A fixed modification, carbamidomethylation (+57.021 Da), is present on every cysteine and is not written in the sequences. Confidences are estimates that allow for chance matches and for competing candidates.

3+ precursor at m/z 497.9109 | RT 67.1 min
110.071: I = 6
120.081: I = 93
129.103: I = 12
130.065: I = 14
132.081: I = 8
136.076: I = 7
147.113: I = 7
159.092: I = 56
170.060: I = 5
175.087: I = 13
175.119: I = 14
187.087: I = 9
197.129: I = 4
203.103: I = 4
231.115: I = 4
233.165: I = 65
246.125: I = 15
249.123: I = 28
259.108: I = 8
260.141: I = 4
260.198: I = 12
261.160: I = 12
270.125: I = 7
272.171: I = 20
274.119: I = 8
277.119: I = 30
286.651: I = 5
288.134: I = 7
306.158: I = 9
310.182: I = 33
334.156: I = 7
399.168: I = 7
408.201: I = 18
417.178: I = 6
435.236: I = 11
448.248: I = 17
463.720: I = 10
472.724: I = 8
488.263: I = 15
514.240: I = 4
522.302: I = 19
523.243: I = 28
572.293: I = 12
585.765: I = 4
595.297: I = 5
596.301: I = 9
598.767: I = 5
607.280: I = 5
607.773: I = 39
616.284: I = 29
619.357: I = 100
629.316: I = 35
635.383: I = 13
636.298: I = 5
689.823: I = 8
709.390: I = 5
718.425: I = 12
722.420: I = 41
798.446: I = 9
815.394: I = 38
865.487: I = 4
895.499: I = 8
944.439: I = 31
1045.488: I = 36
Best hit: LFWTEWGHYPR
Match probability: 0.99
Also possible: none
Modified residues: none; Molecular formula: C74H94N18O16; Protein: Prolow-density lipoprotein receptor-related protein 1 (Lrp1, Q91ZX7); Location: 2023-2033; Neutral mass: 1490.711 Da; Termini: one end was not made by the enzyme; Residues whose order the peaks leave open: none
Peak assignments:
- 110.07: imm. H
- 120.08: imm. F
- 136.08: imm. Y
- 159.09: imm. W
- 175.12: y1+
- 233.17: a2+
- 260.14: internal WT-CO
- 261.16: b2+
- 270.13: internal WT-H2O
- 272.17: y2+
- 286.65: y4++
- 288.13: internal WT
- 306.16: internal FW-CO
- 334.16: internal FW
- 399.17: internal WTE-H2O
- 408.20: y6++
- 417.18: internal WTE
- 435.24: y3+
- 463.72: y7-H2O++
- 472.72: y7++
- 514.24: y8-H2O++
- 523.24: y8++
- 572.29: y4+
- 607.28: y9-H2O++
- 607.77: y9-NH3++
- 616.28: y9++
- 629.32: y5+
- 689.82: y10++
- 815.39: y6+
- 944.44: y7+
- 1045.49: y8+

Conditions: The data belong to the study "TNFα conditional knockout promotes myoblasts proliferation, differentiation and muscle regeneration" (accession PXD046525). Species: Mus musculus. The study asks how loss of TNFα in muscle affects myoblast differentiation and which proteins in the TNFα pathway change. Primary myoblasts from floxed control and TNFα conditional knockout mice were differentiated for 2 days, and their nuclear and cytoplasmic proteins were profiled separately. Experimental condition: material: primary myoblasts; genotype: floxed control (Tnf flox); time: 2 days differentiation; extract: cytoplasmic protein fraction. The sample was digested using trypsin. Setup: Orbitrap Exploris 480, HCD.